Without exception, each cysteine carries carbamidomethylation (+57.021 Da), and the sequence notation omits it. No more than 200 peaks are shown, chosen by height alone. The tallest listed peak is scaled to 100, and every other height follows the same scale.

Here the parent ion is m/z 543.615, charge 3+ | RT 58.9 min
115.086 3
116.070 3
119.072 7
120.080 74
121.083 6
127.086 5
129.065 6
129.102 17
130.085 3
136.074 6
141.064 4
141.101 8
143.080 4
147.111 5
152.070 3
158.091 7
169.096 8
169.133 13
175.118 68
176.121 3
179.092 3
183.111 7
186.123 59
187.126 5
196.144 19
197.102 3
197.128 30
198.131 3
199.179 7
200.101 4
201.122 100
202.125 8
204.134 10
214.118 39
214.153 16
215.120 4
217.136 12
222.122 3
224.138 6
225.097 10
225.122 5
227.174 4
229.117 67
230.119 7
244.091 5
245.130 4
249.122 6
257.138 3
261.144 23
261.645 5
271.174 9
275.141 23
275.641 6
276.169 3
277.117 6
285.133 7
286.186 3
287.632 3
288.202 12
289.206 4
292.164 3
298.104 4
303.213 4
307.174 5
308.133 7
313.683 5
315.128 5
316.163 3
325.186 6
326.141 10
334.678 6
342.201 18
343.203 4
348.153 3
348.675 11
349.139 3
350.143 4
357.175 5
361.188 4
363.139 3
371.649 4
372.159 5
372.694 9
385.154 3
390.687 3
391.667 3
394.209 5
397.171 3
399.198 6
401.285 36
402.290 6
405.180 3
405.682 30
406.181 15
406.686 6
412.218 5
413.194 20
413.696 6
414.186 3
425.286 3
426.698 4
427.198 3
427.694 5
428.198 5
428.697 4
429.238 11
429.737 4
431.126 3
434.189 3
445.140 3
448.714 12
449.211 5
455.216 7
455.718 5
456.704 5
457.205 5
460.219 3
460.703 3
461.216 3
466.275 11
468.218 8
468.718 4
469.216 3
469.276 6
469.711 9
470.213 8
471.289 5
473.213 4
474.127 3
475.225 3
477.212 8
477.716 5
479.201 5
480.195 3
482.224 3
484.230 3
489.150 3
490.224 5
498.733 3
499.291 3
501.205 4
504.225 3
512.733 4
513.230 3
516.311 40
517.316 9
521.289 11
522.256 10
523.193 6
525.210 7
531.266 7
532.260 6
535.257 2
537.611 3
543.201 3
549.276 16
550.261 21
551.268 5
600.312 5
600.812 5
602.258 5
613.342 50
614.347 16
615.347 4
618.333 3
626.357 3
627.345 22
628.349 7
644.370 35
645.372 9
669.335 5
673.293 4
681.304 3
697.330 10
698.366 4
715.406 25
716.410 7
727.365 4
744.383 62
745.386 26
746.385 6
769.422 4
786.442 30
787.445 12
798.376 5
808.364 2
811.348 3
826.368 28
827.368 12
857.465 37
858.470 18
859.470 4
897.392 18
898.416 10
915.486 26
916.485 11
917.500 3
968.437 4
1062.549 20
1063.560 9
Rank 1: QLTSHFEAAQDLLR (0.99)
Modified residues: none; Theoretical neutral mass: 1627.8318 Da; Cleavages seen: 10 of 13; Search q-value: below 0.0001; From protein: DUF5667 domain-containing protein (NITMOv2_1023, A0A0K2G948); Protein's organism: Nitrospira moscoviensis; Precursor neutral mass: 1627.823 Da; Order not fixed by the main ion series: Q1-S4
Labelled peaks: 120.080 F immonium, 175.118 y1, 516.311 y4, 401.285 y3, 644.370 y5, 786.442 y7, 826.368 b7-NH3, 915.486 y8, 715.406 y6, 275.141 b5-H2O++, 627.345 y5-NH3, 550.261 b5-NH3, 1062.549 y9, 413.194 b7-H2O++, 342.201 internal-DLL, 549.276 b5-H2O, 214.153 a2, 827.368 b7-NH3 M+1, 448.714 b8-H2O++, 787.445 y7 M+1, 288.202 y2, 916.485 y8 M+1, 348.675 b6-H2O++, 697.330 b6-NH3, 645.372 y5 M+1, 1063.560 y9 M+1, 517.316 y4 M+1, 271.174 y2-NH3, 716.410 y6 M+1, 158.091 y1-NH3, 628.349 y5-NH3 M+1, 413.696 b7-H2O++ M+1, 275.641 b5-H2O++ M+1, 325.186 b3-H2O, 402.290 y3 M+1, 121.083 F immonium M+1, 224.138 b2-H2O, 313.683 y5-H2O++, 412.218 b4-H2O, 315.128 internal-AQD, 551.268 b5-NH3 M+1, 600.312 y10++, 225.122 b2-NH3, 357.175 internal-QDL, 600.812 y10++ M+1, 968.437 b9-NH3, 289.206 y2 M+1, 501.205 internal-SHFE, 769.422 y7-NH3, 473.213 internal-TSHF, 343.203 internal-DLL M+1, 484.230 b9-H2O++, 537.611 p-H2O+++, 176.121 y1 M+1, 348.153 internal-FEA, 626.357 y5-H2O

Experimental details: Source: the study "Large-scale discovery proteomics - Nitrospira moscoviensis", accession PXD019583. Source organism: Nitrospira moscoviensis. Sample details: run type: fraction series; strain: M-1; genome: NZ_CP011801.1; material: cells; medium: NOB mineral salts medium with nitrite; setting: membrane bioreactor, steady state; extract: soluble protein fraction, high pH reversed-phase fractionated; fraction: high pH fraction 6. Proteins were cut into peptides with trypsin. What were the spectra measured on? Q Exactive.